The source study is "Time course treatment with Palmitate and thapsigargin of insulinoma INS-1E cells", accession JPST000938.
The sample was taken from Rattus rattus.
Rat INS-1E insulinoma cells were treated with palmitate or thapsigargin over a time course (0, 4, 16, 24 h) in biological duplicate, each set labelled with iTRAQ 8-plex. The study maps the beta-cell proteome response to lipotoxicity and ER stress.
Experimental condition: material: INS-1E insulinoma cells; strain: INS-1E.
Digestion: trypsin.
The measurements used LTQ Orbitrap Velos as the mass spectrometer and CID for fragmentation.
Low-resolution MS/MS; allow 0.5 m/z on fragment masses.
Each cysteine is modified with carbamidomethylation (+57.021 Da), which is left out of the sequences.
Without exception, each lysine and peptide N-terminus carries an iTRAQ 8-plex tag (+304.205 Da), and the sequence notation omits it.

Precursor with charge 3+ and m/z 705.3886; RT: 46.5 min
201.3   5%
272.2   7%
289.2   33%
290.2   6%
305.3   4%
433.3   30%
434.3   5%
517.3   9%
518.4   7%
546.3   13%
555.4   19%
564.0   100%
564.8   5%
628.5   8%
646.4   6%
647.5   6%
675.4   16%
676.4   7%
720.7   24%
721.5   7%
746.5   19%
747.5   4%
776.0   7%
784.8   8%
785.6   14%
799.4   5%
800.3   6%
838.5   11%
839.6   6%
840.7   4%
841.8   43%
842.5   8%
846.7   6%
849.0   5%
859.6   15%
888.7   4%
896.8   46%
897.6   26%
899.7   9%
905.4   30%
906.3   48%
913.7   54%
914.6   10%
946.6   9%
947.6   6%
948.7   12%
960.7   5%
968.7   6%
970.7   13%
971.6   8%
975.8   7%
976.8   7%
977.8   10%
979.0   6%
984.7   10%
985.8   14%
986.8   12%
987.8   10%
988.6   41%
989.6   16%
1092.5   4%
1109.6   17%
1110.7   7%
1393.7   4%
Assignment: QLEALEPLNREVENR, probability 0.99
Mods: only the fixed ones; Formula: C83[13C]7H152N27[15N]O30; Error: +0.3 ppm; Share of listed intensity explained: 56%; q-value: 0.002; Order taken from the database: P7-R10, N14-R15
Assignments: 564.0 [y9++]; 913.7 [b13++]; 841.8 [y14++]; 988.6 [b6]; 289.2 [y2]; 433.3 [b1]; 720.7 [y12++]; 746.5 [b4]; 1109.6 [y9-NH3]; 675.4 [b3]; 989.6 [b6 iso1]; 859.6 [b5]; 970.7 [b14++ or b6-H2O]; 546.3 [b2]; 517.3 [y4]; 628.5 [y10++]; 784.8 [y13++]; 776.0 [y13-H2O++]; 272.2 [y2-NH3]; 1110.7 [y9-NH3 iso1]; 676.4 [b3 iso1]; 647.5 [a3]; 646.4 [y5]; 799.4 [b11++]; 849.0 [b12++]; 434.3 [b1 iso1]; 747.5 [b4 iso1]